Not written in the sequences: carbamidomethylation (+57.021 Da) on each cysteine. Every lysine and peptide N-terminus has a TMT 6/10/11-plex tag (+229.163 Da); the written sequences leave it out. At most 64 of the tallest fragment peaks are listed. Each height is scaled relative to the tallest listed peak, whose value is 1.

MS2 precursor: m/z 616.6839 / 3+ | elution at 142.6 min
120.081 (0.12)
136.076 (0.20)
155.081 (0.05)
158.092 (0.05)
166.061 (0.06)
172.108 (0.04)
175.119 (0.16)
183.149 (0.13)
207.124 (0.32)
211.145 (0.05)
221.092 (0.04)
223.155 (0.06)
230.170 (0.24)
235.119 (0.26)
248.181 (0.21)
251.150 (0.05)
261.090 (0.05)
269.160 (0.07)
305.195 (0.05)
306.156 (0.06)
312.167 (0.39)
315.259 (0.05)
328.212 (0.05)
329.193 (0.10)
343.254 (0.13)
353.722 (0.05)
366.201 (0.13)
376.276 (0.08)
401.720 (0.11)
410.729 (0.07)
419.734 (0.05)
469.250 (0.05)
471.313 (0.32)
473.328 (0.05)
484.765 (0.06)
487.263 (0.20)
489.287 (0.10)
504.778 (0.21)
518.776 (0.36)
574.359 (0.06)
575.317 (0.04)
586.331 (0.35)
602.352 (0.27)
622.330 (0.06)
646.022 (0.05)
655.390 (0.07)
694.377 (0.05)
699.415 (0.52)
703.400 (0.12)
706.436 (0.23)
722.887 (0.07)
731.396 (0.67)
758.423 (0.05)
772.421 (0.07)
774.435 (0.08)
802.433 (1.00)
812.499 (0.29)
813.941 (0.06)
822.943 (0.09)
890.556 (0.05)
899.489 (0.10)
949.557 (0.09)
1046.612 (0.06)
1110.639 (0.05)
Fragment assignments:
| m/z | ion |
|---|---|
| 802.433 | b5 |
| 731.396 | b4 |
| 699.415 | y7 |
| 312.167 | y3-NH3 |
| 518.776 | b7^2 |
| 586.331 | y6 |
| 471.313 | b2 |
| 207.124 | int PH-CO |
| 812.499 | y8 |
| 602.352 | b3 |
| 235.119 | int PH |
| 230.170 | intact tag |
| 487.263 | y5 |
| 175.119 | y1 |
| 343.254 | b1 |
| 703.400 | a4 |
| 329.193 | y3 |
| 899.489 | b6 |
| 949.557 | y9 |
| 774.435 | a5 |
| 1046.612 | y10 |
| 574.359 | a3 |
| 223.155 | int HI-CO |
| 306.156 | int APH |
| 261.090 | int ME |
| 155.081 | int PG |
| 251.150 | int HI |
| 469.250 | y5-H2O |
| 315.259 | a1 |
| 158.092 | y1-NH3 |
| 575.317 | b8^2 |
Candidate: LQMEAPHIIVGTPGR
Confidence: confident, 99%
PTMs: only the fixed ones | Elemental formula: C79[13C]4H139N22[15N]O22S | Monoisotopic mass: 1847.0290 Da | Precursor mass error: +0.5 ppm | Intensity explained: 70% | Cleavages seen: 12 of 14 | Source protein: Eukaryotic initiation factor 4A-I (EIF4A1, P60842) | Location: 147-161 | Protein's organism: Homo sapiens | Precursor neutral mass: 1847.030 Da

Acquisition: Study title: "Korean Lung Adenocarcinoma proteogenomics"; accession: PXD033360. Sample from Homo sapiens. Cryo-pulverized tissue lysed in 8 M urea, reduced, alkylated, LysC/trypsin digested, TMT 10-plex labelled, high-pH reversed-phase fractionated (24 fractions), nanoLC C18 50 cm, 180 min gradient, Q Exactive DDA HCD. Experimental condition: material: lung tissue; clinical group: never-smoker lung adenocarcinoma without EGFR or ALK alteration; extract: tryptic peptides, high-pH reversed-phase fraction, global proteome; fraction: 9. Digestion enzyme: trypsin. The fragmentation method was HCD, and the measurements were made on Q Exactive.